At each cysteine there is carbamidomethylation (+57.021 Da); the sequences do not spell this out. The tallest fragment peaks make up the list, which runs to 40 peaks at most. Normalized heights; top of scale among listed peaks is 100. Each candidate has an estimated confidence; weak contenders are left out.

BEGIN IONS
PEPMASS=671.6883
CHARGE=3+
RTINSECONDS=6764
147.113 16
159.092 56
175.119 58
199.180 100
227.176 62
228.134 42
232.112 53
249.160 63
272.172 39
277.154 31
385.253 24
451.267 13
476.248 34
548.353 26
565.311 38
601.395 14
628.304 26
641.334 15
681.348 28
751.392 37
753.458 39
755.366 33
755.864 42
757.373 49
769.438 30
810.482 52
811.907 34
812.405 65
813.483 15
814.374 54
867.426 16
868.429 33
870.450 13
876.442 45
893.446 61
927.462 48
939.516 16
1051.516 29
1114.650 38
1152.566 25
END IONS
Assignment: RVAGDEWLFEGPGTLIPR 0.99
Modifications: none
Formula: C92H141N25O26
Precursor error: -2.4 ppm
Explained intensity: 31%
Bonds covered: 9 of 17
Source protein: Major vault protein (NEMVEDRAFT_v1g190506, A7SJL4)
Residues: 141-158
Organism: Nematostella vectensis
Fragment annotation:
175.119  y(1)
272.172  y(2)
385.253  y(3)
753.458  y(7)
810.482  y(8)
939.516  y(9)
628.304  b(6)
814.374  b(7)
927.462  b(8)
870.450  y(16)-H2O²⁺
228.134  VAG internal
159.092  immonium W

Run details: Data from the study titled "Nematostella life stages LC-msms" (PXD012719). The sample originates from Nematostella vectensis. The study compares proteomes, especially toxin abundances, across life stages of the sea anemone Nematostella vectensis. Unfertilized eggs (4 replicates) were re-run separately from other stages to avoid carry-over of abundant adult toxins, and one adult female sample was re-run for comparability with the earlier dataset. Digestion protease: trypsin. Recorded with HCD fragmentation (instrument: Q Exactive).